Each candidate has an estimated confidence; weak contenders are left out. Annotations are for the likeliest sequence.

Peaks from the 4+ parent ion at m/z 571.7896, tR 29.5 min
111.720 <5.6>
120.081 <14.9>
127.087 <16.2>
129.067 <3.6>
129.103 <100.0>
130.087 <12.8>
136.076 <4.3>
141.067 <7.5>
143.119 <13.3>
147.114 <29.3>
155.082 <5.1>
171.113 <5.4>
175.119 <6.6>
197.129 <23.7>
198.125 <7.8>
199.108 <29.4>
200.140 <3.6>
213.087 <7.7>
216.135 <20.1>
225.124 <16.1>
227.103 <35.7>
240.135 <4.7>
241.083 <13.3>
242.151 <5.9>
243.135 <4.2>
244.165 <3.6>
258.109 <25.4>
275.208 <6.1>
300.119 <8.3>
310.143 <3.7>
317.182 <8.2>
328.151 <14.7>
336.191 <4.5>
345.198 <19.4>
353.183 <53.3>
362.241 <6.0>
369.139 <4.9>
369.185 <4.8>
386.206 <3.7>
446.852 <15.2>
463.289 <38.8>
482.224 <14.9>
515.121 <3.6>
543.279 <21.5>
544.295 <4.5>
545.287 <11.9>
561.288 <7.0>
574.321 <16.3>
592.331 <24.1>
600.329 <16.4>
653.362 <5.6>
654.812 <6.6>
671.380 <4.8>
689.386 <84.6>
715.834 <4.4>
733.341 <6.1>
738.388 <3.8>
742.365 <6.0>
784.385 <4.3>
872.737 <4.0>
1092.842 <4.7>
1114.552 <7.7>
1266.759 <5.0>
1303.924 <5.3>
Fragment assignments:
- y1+ +K, 147.114
- y2+ +K, 275.208
- y3+ +S, 362.241
- y4+ +T, 463.289
- y5+ +E, 592.331
- y6+ +P, 689.386
- y6++, 345.198
- b2+ +(pyro)-QL, 225.124
- b3+ +Q, 353.183
- b4+ +E, 482.224
- b11++, 654.812
- y1-H2O+, 129.103
- y1-NH3+, 130.087
- y5-H2O+, 574.321
- y6-H2O+, 671.380
- y6-H2O++, 336.191
- b13-NH3++, 733.341
- a2+, 197.129
- internal SK-H2O, 198.125
- internal PE-CO, 199.108
- internal PD, 213.087
- internal SK, 216.135
- internal PE, 227.103
- internal LQ, 242.151
- internal QE, 258.109
- internal PDS, 300.119
- internal PET-H2O, 310.143
- internal TSK, 317.182
- internal PET, 328.151
- internal QEK, 386.206
- internal PETSK, 543.279
ID: (pyro)-QLQEKENSRPDSSLPETSKK (confidence 0.99)
Mods: cyclisation to pyroglutamate on the N-terminus; Calculated monoisotopic mass: 2283.1343 Da; Explained intensity: 74%; Precursor neutral mass: 2283.129 Da; Order not fixed by the main ion series: Q1-L2, K5-D11, S12-L14

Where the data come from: Organism of origin: Homo sapiens. Fragmentation = HCD.